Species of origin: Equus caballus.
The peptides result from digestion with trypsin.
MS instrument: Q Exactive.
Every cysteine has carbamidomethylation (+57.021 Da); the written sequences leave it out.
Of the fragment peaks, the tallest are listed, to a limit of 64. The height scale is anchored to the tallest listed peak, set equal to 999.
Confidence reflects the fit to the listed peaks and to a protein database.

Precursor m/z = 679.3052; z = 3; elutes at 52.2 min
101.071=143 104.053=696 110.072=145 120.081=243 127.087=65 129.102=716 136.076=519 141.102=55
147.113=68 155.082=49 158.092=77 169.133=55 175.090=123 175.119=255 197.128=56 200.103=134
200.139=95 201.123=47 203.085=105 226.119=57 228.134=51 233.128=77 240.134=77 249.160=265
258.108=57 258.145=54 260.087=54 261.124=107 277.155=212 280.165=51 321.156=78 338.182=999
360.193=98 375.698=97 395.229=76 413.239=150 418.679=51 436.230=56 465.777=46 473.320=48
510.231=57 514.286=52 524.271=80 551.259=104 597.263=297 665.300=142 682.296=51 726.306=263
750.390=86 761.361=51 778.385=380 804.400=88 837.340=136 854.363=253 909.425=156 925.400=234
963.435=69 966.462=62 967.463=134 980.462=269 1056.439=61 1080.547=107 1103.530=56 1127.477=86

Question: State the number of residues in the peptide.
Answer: A total of 18 residues.

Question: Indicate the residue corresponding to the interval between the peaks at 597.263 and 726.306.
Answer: The spacing comes out at 129.043. That corresponds to glutamate (E), residue mass 129.043.

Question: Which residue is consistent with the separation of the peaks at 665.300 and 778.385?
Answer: The interval measures 113.085 and matches leucine or isoleucine (L/I), residue mass 113.084.

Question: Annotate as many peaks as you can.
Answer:
* 101.07 = immonium Q
* 104.05 = immonium M
* 110.07 = immonium H
* 136.08 = immonium Y
* 158.09 = y1-NH3
* 175.09 = internal-MA-CO
* 175.12 = y1
* 200.10 = internal-AQ
* 200.14 = a2
* 203.09 = internal-MA
* 228.13 = b2
* 258.11 = internal-QE
* 260.09 = internal-SGD
* 321.16 = y2-NH3
* 338.18 = y2
* 418.68 = y7-H2O++
* 436.23 = b4
* 510.23 = y4
* 551.26 = b5
* 597.26 = y5
* 665.30 = b6
* 726.31 = y6
* 750.39 = a7
* 761.36 = b7-NH3
* 778.39 = b7
* 837.34 = y7-NH3
* 854.36 = y7
* 909.43 = b8
* 925.40 = y8
* 963.44 = b9-NH3
* 980.46 = b9
* 1056.44 = y9
* 1127.48 = y10

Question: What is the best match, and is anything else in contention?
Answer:
1. NIAHDNLMAMAQESGDYR, 0.99